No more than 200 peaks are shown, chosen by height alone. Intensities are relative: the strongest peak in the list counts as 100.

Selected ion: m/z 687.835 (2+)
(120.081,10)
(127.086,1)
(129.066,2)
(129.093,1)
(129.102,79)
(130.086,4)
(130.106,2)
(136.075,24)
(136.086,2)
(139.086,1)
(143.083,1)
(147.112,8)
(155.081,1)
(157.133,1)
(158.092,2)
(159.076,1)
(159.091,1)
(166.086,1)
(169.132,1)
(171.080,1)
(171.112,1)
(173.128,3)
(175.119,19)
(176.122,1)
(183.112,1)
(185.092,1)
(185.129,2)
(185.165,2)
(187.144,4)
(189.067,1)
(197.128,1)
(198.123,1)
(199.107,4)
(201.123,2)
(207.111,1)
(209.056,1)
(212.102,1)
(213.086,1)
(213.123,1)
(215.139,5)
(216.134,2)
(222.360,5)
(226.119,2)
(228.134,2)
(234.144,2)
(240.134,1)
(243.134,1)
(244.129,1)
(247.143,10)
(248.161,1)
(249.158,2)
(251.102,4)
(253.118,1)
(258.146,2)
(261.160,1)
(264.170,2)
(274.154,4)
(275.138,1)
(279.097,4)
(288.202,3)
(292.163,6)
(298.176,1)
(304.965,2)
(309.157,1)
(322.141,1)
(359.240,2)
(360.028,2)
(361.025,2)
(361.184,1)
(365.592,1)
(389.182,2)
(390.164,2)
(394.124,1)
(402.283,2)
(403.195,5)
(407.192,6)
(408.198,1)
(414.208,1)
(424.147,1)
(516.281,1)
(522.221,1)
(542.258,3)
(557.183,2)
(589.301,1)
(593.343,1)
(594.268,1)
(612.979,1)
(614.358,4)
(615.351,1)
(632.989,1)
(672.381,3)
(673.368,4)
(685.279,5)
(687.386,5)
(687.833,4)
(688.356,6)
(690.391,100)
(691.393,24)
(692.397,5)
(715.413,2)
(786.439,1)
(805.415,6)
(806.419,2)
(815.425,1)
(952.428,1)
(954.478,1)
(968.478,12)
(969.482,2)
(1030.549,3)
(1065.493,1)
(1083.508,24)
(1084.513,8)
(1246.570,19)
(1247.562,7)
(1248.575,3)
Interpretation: KYDYDPSFAIR
Posterior probability: 0.99
Close rivals: none in contention
Chemical formula: C64H91N15O19
Protein: 5'-nucleotidase domain containing 2 (Nt5dc2, A0A2I3BR81)
Location: 142-152
Species: Mus musculus
Precursor neutral mass: 1373.655 Da
Fragment assignments:
- 175.119: y1
- 288.202: y2
- 359.240: y3
- 593.343: y5
- 690.391: y6
- 805.415: y7
- 968.478: y8
- 1083.508: y9
- 542.258: y9 2+
- 1246.570: y10
- 292.163: b2
- 407.192: b3
- 685.279: b5
- 158.092: y1-NH3
- 672.381: y6-H2O
- 673.368: y6-NH3
- 1065.493: y9-H2O
- 274.154: b2-H2O
- 275.138: b2-NH3
- 389.182: b3-H2O
- 390.164: b3-NH3
- 264.170: a2
- 687.833: p 2+
- 157.133: AI-CO internal
- 185.092: PS internal
- 185.129: AI internal
- 213.086: DP internal
- 251.102: YD-CO internal
- 279.097: YD internal
- 394.124: DYD internal
- 403.195: PSFA internal
- 516.281: PSFAI internal
- 557.183: YDYD internal
- 120.081: immonium F
- 136.075: immonium Y
- 176.122: y1 iso1
- 408.198: b3 iso1
- 691.393: y6 iso1
- 692.397: y6 iso2
- 806.419: y7 iso1
- 969.482: y8 iso1
- 1084.513: y9 iso1

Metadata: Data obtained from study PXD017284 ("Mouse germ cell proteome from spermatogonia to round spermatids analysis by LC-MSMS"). The origin of the sample is Mus musculus. The sample: material: male germ cells; fraction: fraction 2. Proteins were proteolysed with trypsin. Recorded with HCD fragmentation (instrument: Q Exactive HF).